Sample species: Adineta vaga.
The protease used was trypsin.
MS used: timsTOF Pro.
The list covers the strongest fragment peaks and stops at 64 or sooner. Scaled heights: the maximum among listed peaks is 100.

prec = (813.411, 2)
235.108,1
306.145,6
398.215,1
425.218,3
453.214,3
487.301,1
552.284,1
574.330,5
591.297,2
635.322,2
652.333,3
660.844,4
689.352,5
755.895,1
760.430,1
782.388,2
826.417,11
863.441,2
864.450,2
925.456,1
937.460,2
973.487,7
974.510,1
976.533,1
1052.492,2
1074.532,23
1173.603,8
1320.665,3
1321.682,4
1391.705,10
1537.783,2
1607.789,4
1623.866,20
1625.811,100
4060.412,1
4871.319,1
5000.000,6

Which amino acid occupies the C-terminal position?
That is arginine (R).

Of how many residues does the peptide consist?
14 amino acid residues.

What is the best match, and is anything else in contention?
SFAFVTFHDSNVVR
Reliability: 99%
Lower-ranked matches: none close

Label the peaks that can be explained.
  1625.811 p+
  1074.532 y9+
  826.417 y7+
  1391.705 y12+
  1173.603 y10+
  973.487 y8+
  306.145 b3+
  689.352 y6+
  574.330 y5+
  660.844 y11++
  652.333 y11-NH3++
  453.214 b4+
  1320.665 y11+
  425.218 a4+
  635.322 b6-H2O+
  782.388 b7-H2O+
  1052.492 b9+
  937.460 b8+
  552.284 b5+
  487.301 y4+
  235.108 b2+